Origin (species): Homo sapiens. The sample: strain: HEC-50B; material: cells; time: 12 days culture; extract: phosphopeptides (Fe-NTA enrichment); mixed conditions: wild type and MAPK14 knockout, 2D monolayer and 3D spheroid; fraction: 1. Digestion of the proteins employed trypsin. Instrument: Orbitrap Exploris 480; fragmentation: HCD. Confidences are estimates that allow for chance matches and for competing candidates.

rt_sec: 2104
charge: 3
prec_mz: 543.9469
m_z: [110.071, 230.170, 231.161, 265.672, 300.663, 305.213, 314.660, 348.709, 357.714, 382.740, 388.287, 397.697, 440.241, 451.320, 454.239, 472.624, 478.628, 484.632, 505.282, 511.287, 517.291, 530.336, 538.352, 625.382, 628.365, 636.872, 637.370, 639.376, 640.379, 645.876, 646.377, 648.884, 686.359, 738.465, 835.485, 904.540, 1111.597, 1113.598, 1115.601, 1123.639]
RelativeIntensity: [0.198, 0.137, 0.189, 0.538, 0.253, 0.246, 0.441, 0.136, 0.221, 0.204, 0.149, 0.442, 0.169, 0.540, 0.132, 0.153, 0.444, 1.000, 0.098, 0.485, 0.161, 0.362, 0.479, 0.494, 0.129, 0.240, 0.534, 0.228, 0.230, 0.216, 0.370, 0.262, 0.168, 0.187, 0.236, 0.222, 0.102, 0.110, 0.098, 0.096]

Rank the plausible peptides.
1. [+304.2071]-RS[+79.9663]PS[+79.9663]LSSK[+304.2071] - 0.99

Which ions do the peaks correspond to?
231.161 b1^2, 265.672 b2-98^2, 305.213 cleaved tag, 314.660 b2^2, 397.697 b4-98^2, 451.320 y1, 454.239 b5-98^2, 511.287 precursor-98^3, 530.336 b2-98, 538.352 y2, 625.382 y3, 738.465 y4, 904.540 y6-98

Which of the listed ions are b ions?
b1 and b2.